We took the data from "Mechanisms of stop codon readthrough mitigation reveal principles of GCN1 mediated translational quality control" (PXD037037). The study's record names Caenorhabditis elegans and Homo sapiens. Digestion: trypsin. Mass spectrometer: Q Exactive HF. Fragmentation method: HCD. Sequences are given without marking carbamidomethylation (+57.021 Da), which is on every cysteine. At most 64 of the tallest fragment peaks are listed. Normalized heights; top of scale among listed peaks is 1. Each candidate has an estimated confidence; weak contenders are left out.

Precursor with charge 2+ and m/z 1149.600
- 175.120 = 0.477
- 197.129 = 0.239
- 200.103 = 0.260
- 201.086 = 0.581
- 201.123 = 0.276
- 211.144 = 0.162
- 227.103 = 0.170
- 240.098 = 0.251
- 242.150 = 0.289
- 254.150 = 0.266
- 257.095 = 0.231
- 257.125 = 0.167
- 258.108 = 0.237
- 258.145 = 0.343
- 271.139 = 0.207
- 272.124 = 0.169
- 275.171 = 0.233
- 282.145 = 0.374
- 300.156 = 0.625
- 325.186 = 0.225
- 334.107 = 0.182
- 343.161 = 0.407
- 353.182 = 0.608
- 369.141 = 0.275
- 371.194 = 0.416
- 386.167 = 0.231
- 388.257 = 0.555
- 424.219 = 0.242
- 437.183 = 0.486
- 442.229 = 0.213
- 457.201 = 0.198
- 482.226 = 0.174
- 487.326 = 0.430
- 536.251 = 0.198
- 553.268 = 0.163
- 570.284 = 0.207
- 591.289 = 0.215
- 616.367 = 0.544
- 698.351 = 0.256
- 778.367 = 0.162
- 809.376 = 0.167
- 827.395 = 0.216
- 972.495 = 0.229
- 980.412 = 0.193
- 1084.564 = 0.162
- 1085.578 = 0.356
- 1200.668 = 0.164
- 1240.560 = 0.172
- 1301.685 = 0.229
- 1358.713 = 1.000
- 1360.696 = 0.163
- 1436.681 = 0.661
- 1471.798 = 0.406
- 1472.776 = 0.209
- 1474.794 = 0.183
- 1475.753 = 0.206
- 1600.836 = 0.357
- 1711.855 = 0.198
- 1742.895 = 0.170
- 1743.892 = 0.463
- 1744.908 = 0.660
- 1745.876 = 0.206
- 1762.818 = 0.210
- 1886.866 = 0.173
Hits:
1. EAVAAQQEIGTDLEQVEVLQK: 99%
Chemical formula: C98H164N26O37
Share of listed intensity explained: 54%
Protein: Spectrin alpha chain (spc-1, Q21408)
Position in protein: 1110-1130
Peak annotations:
* 200.103 = internal AQ
* 201.086 = b2
* 240.098 = internal QE-H2O
* 242.150 = internal LQ
* 257.125 = internal QQ
* 258.108 = internal QE
* 258.145 = y2-NH3
* 271.139 = internal AAQ
* 275.171 = y2
* 282.145 = b3-H2O
* 300.156 = b3
* 353.182 = b4-H2O
* 371.194 = b4
* 386.167 = internal QQE
* 388.257 = y3
* 424.219 = b5-H2O
* 442.229 = b5
* 457.201 = internal AQQE
* 487.326 = y4
* 553.268 = b6-NH3
* 570.284 = b6
* 616.367 = y5
* 698.351 = b7
* 809.376 = b8-H2O
* 827.395 = b8
* 1200.668 = y10
* 1301.685 = y11
* 1358.713 = y12
* 1471.798 = y13
* 1600.836 = y14
* 1711.855 = y15-NH3